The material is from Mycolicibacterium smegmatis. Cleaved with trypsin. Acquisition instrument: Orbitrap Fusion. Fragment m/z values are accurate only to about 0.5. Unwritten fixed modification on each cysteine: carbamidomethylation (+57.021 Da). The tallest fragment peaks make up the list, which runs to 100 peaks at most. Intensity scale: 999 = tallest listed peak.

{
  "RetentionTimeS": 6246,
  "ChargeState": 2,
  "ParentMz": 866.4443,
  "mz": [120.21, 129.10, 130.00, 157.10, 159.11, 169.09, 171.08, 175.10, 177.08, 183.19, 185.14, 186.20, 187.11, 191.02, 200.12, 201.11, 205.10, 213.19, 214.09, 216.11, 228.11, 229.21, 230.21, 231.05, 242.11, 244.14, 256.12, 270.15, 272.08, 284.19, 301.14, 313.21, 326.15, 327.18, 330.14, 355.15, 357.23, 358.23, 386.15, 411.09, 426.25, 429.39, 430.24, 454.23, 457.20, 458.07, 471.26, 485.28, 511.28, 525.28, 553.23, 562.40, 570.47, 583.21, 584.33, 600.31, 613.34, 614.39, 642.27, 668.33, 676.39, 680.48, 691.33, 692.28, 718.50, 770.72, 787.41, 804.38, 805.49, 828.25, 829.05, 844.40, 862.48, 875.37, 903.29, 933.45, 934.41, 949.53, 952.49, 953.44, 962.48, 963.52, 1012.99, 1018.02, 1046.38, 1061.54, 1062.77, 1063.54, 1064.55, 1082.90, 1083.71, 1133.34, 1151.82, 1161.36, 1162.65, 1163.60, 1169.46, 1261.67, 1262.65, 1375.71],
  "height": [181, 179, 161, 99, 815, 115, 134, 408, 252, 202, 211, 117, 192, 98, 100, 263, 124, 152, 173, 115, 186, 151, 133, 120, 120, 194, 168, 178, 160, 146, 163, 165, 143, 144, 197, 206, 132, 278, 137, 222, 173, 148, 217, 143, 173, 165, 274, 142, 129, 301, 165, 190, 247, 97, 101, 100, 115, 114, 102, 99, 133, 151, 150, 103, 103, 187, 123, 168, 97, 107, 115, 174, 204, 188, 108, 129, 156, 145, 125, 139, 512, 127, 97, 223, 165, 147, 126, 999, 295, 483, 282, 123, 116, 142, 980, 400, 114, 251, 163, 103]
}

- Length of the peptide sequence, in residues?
  15 residues.

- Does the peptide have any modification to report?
  No, none to report.

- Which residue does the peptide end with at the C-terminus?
  Residue: arginine (R).

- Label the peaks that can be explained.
  1063.54 -> y9, 1162.65 -> y10, 159.11 -> imm W, 962.48 -> y8, 175.10 -> y1, 1163.60 -> y10 M+1, 1064.55 -> y9 M+1, 471.26 -> b4, 1261.67 -> y11, 570.47 -> b5, 430.24 -> y3-18, 562.40 -> y4, 875.37 -> y7, 804.38 -> y6, 553.23 -> b5-17, 1262.65 -> y11 M+1, 691.33 -> y5, 454.23 -> b4-17, 171.08 -> b2, 357.23 -> b3, 963.52 -> y8 M+1, 787.41 -> y6-17, 1375.71 -> y12, 157.10 -> y1-18, 805.49 -> y6 M+1

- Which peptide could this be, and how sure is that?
  IGWNVVTSALENSWR, probability 0.99